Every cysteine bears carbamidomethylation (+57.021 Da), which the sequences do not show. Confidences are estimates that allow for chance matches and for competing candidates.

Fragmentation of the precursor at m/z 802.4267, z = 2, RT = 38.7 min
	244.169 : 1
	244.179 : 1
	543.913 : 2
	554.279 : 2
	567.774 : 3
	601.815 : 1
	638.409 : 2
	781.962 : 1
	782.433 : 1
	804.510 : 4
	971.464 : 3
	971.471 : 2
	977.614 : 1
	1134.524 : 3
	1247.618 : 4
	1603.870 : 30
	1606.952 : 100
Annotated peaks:
y2 +PK: 244.17
b8: 971.46
b9 +Y: 1134.52
b10 +L: 1247.62
Best candidate: NQESNRLEYLIPK - 90%
Error: +1.4 ppm
Share of listed intensity explained: 7%

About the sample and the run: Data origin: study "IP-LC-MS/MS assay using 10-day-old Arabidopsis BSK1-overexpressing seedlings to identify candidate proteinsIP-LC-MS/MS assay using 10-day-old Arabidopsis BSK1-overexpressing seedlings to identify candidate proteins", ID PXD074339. Material from Arabidopsis thaliana was analysed. The sample: material: seedlings; time: 10 days; extract: anti-GFP immunoprecipitation. Proteolysis was carried out with trypsin. The mass spectrometer used was timsTOF Pro, with CID as the fragmentation method.